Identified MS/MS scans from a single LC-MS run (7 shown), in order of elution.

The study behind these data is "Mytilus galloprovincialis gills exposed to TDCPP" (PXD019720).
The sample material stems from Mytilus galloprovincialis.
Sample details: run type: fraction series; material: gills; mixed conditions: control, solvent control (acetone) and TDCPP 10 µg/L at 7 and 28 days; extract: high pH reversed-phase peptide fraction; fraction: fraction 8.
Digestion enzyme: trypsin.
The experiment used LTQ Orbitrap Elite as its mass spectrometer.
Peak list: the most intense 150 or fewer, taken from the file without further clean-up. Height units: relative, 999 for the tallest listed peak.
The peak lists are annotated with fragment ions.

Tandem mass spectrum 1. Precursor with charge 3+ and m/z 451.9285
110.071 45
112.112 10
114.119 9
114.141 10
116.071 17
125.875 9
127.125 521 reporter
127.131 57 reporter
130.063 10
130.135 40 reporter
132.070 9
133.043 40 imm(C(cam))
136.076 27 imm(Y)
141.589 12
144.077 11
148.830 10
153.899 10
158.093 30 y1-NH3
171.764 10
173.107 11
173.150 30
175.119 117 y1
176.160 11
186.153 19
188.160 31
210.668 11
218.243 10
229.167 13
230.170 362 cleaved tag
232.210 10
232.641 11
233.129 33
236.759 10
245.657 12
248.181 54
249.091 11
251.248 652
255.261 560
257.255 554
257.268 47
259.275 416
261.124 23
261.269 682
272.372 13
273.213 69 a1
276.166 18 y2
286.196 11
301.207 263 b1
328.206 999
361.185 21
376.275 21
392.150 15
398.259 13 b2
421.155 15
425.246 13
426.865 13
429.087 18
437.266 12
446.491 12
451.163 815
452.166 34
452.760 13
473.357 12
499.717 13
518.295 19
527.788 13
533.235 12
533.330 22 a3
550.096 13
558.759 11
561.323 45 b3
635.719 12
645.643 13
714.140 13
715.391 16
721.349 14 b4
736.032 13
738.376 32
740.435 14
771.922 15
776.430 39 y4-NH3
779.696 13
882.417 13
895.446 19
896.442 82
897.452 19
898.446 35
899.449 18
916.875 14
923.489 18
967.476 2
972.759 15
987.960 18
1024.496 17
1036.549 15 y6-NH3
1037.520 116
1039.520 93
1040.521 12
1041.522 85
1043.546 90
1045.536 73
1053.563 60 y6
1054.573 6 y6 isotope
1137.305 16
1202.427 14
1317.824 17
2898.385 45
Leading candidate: [+229.1629]-APYC[+57.0215]K[+229.1629]TR (0.90)
Modified residues: a TMT 6/10/11-plex tag on the N-terminus, carbamidomethylation on C4 and a TMT 6/10/11-plex tag on K5; Theoretical neutral mass: 1352.7640 Da; Stretches of unproven order: none

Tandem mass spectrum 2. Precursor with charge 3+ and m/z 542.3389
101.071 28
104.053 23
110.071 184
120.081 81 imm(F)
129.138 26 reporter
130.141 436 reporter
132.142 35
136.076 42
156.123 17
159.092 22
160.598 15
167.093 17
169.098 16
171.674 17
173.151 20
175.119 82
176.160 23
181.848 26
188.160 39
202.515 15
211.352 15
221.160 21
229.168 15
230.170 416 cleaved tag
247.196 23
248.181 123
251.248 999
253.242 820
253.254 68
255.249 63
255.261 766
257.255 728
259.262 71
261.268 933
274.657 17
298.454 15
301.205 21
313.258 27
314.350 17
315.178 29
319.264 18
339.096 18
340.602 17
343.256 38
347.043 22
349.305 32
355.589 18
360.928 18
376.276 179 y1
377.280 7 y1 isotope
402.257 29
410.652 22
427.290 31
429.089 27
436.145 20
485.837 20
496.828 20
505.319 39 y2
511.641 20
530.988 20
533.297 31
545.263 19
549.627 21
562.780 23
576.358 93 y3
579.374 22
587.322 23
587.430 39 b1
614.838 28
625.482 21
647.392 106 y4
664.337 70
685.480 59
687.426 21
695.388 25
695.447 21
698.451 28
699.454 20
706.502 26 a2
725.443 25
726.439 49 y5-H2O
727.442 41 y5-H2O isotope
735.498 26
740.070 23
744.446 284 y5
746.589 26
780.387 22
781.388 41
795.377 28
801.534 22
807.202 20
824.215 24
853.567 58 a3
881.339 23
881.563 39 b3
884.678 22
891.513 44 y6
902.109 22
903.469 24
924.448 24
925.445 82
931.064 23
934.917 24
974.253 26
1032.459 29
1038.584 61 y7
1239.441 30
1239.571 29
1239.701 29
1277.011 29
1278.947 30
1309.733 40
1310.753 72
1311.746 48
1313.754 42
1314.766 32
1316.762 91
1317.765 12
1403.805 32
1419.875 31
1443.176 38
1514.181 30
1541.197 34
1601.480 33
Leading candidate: [+229.1629]-K[+229.1629]FFPAAEK[+229.1629] (0.90)
Modified residues: a TMT 6/10/11-plex tag on the N-terminus, a TMT 6/10/11-plex tag on K1 and a TMT 6/10/11-plex tag on K8; Theoretical neutral mass: 1623.9957 Da; Stretches of unproven order: none

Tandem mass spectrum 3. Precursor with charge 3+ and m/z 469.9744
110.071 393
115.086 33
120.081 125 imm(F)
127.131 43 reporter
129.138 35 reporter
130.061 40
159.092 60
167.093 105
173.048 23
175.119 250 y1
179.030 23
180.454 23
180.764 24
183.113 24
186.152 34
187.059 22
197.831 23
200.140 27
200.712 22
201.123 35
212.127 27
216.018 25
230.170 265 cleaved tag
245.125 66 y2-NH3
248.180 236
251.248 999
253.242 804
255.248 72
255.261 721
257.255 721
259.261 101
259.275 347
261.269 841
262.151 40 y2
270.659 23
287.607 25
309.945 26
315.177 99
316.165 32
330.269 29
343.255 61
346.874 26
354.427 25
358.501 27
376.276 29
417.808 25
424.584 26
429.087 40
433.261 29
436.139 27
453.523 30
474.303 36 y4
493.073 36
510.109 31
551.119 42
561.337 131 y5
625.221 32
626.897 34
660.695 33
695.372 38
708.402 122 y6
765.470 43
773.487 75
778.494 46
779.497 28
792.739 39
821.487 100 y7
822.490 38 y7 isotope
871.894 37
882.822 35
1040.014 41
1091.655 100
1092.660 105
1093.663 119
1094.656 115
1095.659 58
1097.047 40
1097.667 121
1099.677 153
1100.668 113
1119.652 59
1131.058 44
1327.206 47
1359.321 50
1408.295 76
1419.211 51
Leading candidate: [+229.1629]-K[+229.1629]LFSVLSR (0.90)
Modified residues: a TMT 6/10/11-plex tag on the N-terminus and a TMT 6/10/11-plex tag on K1; Theoretical neutral mass: 1406.9015 Da; Stretches of unproven order: V5-L6

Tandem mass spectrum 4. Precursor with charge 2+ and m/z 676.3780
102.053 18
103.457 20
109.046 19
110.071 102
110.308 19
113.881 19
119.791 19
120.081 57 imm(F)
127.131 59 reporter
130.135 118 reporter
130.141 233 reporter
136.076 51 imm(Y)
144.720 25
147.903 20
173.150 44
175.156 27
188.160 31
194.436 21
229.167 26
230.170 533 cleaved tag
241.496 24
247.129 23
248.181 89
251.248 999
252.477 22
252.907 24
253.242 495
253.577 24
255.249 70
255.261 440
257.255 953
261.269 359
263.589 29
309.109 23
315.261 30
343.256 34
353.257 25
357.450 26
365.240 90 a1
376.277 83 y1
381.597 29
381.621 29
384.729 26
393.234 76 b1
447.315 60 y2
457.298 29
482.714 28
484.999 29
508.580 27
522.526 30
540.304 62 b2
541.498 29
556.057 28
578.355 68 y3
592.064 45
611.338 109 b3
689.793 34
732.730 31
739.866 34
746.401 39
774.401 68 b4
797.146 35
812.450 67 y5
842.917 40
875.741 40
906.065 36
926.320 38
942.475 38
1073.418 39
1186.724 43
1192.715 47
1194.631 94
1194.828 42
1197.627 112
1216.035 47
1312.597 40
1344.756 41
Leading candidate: [+229.1629]-YFAYMAK[+229.1629] (0.90)
Modified residues: a TMT 6/10/11-plex tag on the N-terminus and a TMT 6/10/11-plex tag on K7; Theoretical neutral mass: 1350.7412 Da; Stretches of unproven order: none

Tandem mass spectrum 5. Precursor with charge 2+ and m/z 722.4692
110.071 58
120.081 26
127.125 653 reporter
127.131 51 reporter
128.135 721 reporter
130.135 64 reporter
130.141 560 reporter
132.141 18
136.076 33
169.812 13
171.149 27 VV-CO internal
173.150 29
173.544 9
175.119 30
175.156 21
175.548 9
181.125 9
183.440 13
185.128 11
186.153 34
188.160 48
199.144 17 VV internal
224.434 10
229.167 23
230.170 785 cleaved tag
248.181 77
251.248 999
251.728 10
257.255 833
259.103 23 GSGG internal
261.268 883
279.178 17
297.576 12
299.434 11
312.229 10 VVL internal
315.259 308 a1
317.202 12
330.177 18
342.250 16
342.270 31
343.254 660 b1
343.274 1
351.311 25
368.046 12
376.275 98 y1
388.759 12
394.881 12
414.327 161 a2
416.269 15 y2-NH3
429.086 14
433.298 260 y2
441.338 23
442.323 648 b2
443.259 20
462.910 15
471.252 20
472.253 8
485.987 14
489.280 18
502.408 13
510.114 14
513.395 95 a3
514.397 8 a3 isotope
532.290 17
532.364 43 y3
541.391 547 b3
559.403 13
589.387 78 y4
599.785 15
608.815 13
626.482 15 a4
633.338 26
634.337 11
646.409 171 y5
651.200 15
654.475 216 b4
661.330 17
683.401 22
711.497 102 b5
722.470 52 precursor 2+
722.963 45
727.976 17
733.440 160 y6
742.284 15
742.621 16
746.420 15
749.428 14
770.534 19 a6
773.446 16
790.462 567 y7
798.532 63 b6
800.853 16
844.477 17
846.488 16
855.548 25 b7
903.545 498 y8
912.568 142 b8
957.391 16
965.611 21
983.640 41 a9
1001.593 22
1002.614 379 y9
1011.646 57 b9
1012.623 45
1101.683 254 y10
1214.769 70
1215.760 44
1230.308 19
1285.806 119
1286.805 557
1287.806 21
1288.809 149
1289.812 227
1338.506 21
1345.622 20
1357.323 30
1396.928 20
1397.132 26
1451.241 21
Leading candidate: [+229.1629]-LVVLGSGGVGK[+229.1629] (0.99)
Modified residues: a TMT 6/10/11-plex tag on the N-terminus and a TMT 6/10/11-plex tag on K11; Theoretical neutral mass: 1442.9226 Da; Stretches of unproven order: none

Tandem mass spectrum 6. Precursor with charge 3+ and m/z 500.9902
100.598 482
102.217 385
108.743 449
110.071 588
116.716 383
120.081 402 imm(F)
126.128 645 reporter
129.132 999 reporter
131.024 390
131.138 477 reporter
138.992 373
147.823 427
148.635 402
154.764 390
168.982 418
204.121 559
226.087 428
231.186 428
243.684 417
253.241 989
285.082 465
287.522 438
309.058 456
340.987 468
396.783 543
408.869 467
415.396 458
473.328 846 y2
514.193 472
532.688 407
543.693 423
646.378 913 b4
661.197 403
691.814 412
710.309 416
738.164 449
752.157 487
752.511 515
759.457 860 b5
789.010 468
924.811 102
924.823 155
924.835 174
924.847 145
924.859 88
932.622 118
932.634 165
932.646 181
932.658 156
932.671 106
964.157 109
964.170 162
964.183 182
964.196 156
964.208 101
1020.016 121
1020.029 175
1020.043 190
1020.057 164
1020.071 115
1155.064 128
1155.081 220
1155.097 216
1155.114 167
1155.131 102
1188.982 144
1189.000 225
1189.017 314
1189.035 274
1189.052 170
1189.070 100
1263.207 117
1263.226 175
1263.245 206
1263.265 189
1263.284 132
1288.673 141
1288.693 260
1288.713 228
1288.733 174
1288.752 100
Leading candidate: [+229.1629]-APTFLVVAPK[+229.1629] (0.85) or other (0.15)
Modified residues: a TMT 6/10/11-plex tag on the N-terminus and a TMT 6/10/11-plex tag on K10; Theoretical neutral mass: 1499.9481 Da; Stretches of unproven order: A1-F4, V6-A8, P9-K10

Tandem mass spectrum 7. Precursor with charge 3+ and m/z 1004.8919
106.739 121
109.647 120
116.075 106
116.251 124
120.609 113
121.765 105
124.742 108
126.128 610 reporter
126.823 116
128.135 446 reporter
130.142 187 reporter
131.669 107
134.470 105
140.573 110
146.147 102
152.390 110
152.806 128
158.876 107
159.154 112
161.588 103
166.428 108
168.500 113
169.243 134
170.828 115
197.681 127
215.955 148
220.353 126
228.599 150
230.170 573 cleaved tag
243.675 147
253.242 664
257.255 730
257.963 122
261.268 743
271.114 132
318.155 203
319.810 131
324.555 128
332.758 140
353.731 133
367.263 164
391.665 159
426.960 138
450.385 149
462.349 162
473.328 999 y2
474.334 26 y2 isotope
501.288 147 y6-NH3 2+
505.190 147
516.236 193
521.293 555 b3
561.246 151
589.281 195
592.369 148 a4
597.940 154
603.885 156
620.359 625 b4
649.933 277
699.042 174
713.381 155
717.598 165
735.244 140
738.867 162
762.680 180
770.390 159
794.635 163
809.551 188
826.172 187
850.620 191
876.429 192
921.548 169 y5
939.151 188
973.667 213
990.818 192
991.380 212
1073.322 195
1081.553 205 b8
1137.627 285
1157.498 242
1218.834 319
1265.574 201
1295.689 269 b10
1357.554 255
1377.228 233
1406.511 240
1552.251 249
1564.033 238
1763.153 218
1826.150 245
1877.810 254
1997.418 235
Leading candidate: [+229.1629]-SGFVPSNYITMK[+229.1629]PNPWYVPK[+229.1629] (0.90)
Modified residues: a TMT 6/10/11-plex tag on the N-terminus, a TMT 6/10/11-plex tag on K12 and a TMT 6/10/11-plex tag on K20; Theoretical neutral mass: 3011.6552 Da; Stretches of unproven order: S1-F3, P5-Y8, I9-T10, M11-P15, W16-V18, P19-K20